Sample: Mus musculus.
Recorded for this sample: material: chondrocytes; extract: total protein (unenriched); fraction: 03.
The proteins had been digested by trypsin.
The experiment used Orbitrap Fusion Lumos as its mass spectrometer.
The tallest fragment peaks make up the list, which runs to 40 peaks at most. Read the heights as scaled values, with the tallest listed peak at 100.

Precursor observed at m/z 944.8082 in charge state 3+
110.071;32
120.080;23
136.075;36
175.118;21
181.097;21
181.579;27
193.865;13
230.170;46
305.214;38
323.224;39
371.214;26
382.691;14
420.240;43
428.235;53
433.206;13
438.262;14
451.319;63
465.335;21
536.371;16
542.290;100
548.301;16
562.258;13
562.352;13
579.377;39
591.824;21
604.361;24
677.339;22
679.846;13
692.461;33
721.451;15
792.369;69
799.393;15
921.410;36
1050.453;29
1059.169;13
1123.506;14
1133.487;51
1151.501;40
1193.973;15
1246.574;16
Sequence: (+304.21)-DQEDEETIMPSPTFSELQK(+304.21)
Est. probability: 99%
Molecular formula: C110[13C]14H196N24[15N]4O44S
Calculated monoisotopic mass: 2831.4032 Da
Mass error: -0.2 ppm
Intensity explained: 48%
Bonds covered: 10 of 18
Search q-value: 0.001
Protein: Paternally-expressed gene 3 protein (Peg3, Q3URU2)
Position in protein: 410-428
Organism: Mus musculus
Precursor neutral mass: 2831.403 Da
Residues the ladder does not order: I8-E16
Annotated peaks: b4+ (792.369), y1+ (451.319), b7-H2O+ (1133.487), b1+ (420.240), b7+ (1151.501), y2+ (579.377), intact tag (305.214), b5+ (921.410), y3+ (692.461), b6+ (1050.453), F immonium (120.080), b3+ (677.339), b2+ (548.301), b8-H2O+ (1246.574), a7+ (1123.506), internal SPTF (433.206), y2-NH3+ (562.352)